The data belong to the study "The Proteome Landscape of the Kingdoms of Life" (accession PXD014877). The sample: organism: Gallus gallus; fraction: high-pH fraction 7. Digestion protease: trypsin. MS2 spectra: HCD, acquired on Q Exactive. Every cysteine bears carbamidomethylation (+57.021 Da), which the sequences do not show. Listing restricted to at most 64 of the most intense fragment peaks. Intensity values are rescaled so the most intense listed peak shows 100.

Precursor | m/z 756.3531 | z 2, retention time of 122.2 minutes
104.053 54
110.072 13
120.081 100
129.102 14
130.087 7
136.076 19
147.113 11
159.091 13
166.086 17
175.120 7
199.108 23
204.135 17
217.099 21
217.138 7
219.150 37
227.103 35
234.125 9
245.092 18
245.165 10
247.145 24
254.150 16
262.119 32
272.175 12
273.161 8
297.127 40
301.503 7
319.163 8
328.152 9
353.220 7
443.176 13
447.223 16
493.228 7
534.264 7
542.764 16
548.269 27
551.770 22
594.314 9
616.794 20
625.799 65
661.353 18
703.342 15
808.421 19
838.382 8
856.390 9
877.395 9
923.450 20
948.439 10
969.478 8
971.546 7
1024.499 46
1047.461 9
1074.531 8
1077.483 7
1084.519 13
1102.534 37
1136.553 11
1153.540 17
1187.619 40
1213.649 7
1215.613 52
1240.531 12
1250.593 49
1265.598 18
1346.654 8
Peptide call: FNPETDFLTGADGK
Match probability: 0.99
Other possibilities: none close
Elemental formula: C67H98N16O24 | Calculated monoisotopic mass: 1510.6940 Da | Precursor error: -1.5 ppm | Share of listed intensity explained: 47% | Cleavages seen: 11 of 13 | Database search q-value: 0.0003 | Source protein: Aconitate hydratase, mitochondrial (ACO2, Q8AYI3) | Position in protein: 509-522 | Organism: Gallus gallus | Neutral mass: 1510.692 Da
Ion assignments: 120.081 F immonium, 129.102 y_1-H2O, 130.087 y_1-NH3, 147.113 y_1, 199.108 internal-PE-CO, 204.135 y_2, 227.103 internal-PE, 234.125 a_2, 245.092 b_2-NH3, 262.119 b_2, 319.163 y_3, 328.152 internal-PET, 443.176 internal-PETD, 447.223 y_5, 548.269 y_6, 616.794 y_12-H2O^2, 625.799 y_12^2, 661.353 y_7, 808.421 y_8, 923.450 y_9, 1024.499 y_10, 1153.540 y_11, 1250.593 y_12